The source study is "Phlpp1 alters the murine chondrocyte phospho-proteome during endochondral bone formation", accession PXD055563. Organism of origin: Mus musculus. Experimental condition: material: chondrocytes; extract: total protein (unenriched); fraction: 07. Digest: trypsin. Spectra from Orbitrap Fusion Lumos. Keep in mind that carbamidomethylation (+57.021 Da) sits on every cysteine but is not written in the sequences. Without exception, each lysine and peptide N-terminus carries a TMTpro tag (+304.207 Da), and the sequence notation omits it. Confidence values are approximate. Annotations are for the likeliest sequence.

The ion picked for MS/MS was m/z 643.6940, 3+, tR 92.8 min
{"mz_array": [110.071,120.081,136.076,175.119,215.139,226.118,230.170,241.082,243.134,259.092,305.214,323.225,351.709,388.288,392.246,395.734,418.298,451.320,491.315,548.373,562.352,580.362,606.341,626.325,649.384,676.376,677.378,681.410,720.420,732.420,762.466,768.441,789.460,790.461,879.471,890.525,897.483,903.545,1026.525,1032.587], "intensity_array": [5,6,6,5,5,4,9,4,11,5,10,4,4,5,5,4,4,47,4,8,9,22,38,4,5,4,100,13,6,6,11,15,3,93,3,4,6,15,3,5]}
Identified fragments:
mz,ion
451.320,y1 +K
580.362,y2 +E
681.410,y3 +T
768.441,y4 +S
897.483,y5 +E
1026.525,y6 +E
392.246,b1 +S
491.315,b2 +V
606.341,b3 +D
677.378,b4 +A
790.461,b5 +I
903.545,b6 +L
1032.587,b7 +E
562.352,y2-H2O
879.471,y5-H2O
649.384,a4
762.466,a5
215.139,int. LE-CO
241.082,int. EE-H2O
243.134,int. LE
259.092,int. EE
305.214,whole tag
Match: SVDAILEESTEK (secure)
Bonds covered: 11 of 11
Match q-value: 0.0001
Organism: Mus musculus
Neutral mass: 1928.060 Da